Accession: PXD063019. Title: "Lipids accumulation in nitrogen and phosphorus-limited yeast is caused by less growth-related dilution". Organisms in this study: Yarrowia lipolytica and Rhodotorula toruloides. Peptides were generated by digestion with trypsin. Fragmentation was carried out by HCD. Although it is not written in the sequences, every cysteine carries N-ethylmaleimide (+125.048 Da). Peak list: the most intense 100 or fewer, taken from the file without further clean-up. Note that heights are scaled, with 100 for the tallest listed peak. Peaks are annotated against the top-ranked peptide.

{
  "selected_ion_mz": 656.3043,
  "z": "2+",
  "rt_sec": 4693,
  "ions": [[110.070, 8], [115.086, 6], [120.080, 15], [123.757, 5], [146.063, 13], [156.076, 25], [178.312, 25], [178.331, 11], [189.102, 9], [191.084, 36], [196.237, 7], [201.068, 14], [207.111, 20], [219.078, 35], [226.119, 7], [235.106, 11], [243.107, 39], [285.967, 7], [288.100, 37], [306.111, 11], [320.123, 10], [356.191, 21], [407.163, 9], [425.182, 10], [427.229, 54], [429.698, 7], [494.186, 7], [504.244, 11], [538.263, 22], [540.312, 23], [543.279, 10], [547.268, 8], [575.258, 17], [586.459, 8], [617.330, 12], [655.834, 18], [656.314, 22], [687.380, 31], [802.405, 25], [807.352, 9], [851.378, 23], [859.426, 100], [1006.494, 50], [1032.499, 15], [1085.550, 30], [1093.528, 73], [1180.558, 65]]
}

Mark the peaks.
156.08 [y1], 243.11 [y2], 356.19 [y3], 427.23 [y4], 540.31 [y5], 687.38 [y6], 802.41 [y7], 859.43 [y8], 1006.49 [y9], 1093.53 [y10], 547.27 [y10²⁺], 1180.56 [y11], 219.08 [b2], 306.11 [b3], 538.26 [y10-H2O²⁺], 201.07 [b2-H2O], 288.10 [b3-H2O], 191.08 [a2], 207.11 [internal-SF-CO], 235.11 [internal-SF], 320.12 [internal-FGD], 110.07 [immonium H], 120.08 [immonium F]

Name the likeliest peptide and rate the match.
MSSFGDFIALSH
Confidence in the match: 99%

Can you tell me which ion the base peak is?
The ion observed at m/z 859.426 is y8. It represents the last 8 residues (GDFIALSH), charge 1+.

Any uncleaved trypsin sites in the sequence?
There are none.

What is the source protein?
RHTO0S01e09868g1_1 (RHTO0S_01e09868g, A0A061AMH6, Rhodotorula toruloides), residues 332 to 343 (not unique: other genes encoding it, 2).

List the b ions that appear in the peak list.
b2 and b3.